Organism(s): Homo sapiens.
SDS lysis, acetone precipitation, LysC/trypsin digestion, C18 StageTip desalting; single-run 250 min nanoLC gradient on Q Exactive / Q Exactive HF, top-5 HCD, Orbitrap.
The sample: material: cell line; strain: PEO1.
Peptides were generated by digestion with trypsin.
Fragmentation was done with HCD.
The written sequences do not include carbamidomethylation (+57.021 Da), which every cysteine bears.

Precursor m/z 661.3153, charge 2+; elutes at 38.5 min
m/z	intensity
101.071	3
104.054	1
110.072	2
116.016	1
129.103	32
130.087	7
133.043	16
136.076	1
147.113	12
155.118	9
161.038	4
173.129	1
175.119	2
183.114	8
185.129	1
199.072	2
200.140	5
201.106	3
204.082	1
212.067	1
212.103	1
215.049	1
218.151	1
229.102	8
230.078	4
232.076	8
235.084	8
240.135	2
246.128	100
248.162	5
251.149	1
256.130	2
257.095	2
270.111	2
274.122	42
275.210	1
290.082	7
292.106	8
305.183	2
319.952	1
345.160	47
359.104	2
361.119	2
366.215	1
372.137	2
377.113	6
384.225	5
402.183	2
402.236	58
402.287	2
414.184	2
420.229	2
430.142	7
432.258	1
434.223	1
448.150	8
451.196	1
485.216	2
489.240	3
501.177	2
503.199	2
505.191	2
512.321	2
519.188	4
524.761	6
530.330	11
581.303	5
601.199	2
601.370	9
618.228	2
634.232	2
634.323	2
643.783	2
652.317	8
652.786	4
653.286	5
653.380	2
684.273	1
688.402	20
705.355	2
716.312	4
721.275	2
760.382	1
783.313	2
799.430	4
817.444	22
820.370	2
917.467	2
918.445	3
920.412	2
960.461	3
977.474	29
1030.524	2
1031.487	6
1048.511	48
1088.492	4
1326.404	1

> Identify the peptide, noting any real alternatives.
CLACESAKPGTK
Confidence: 0.99
Close rivals: none in contention

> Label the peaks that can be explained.
y1-18 129.103 | y1-17 130.087 | a1 133.043 | y1 147.113 | int LA 185.129 | int AK 200.140 | int AC-28 204.082 | int AC 232.076 | a2 246.128 | y2 248.162 | int PGT 256.130 | b2 274.122 | int CE 290.082 | y3 305.183 | b3 345.160 | int CES-18 359.104 | int ACE 361.119 | int CES 377.113 | y4-18 384.225 | y4 402.236 | int ACES 448.150 | y9^2 489.240 | b4 505.191 | y5-18 512.321 | y10^2 524.761 | y5 530.330 | y11^2 581.303 | y6 601.370 | b5 634.232 | p-18^2 652.317 | y7 688.402 | b6 721.275 | y8-18 799.430 | y8 817.444 | y9 977.474 | y10-17 1031.487 | y10 1048.511